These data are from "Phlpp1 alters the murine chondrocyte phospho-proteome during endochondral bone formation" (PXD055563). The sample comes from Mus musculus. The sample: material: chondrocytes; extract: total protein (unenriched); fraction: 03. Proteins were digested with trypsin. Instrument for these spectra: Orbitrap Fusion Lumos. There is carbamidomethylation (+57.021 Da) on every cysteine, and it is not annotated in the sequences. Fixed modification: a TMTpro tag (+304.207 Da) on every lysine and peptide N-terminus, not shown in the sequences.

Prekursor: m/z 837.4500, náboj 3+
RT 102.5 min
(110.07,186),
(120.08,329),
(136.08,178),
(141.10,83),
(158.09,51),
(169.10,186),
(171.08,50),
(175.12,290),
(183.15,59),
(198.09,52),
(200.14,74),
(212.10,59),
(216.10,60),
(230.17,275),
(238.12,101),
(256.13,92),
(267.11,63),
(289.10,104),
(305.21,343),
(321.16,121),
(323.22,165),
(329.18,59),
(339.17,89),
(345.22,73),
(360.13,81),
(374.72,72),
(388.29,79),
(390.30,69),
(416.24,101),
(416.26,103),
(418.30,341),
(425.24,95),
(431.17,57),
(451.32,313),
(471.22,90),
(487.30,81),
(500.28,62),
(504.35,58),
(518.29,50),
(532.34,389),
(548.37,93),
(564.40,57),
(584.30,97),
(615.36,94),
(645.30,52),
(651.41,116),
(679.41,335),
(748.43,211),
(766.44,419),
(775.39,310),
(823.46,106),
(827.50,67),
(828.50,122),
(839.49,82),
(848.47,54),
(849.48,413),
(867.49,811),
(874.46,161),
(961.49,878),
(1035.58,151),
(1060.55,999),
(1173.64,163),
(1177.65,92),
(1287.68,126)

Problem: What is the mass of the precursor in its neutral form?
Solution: It comes to 2509.328 Da, via (m/z − 1.00728) × 3.

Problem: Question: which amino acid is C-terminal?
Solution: It is arginine (R).

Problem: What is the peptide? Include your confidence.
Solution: LNFSTPASTNIVSVCQAAGLR (prob. 99%)

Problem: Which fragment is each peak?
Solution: 175.12: y1, 345.22: y3, 416.26: y4, 487.30: y5, 615.36: y6, 775.39: y7, 874.46: y8, 961.49: y9, 1060.55: y10, 1173.64: y11, 1287.68: y12, 418.30: b1, 532.34: b2, 679.41: b3, 766.44: b4, 867.49: b5, 1035.58: b7, 158.09: y1-NH3, 748.43: b4-H2O, 849.48: b5-H2O, 390.30: a1, 504.35: a2, 651.41: a3, 839.49: a5, 141.10: int. PA-CO, 169.10: int. PA, 198.09: int. TN-H2O, 216.10: int. TN, 238.12: int. PAS-H2O, 256.13: int. PAS, 289.10: int. CQ, 329.18: int. TNI, 360.13: int. CQA, 431.17: int. CQAA, 471.22: int. PASTN, 584.30: int. PASTNI, 120.08: imm(F), 305.21: tag ion

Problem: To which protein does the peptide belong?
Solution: Phosphoribosylformylglycinamidine synthase (Pfas, Q5SUR0), residues 94 to 114.

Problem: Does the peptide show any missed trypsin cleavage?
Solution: Count: 0.

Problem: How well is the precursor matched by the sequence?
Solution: From the calculated m/z, 837.4501, an error of -0.1 ppm follows.

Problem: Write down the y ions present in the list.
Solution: y1, y3, y4, y5, y6, y7, y8, y9, y10, y11 and y12.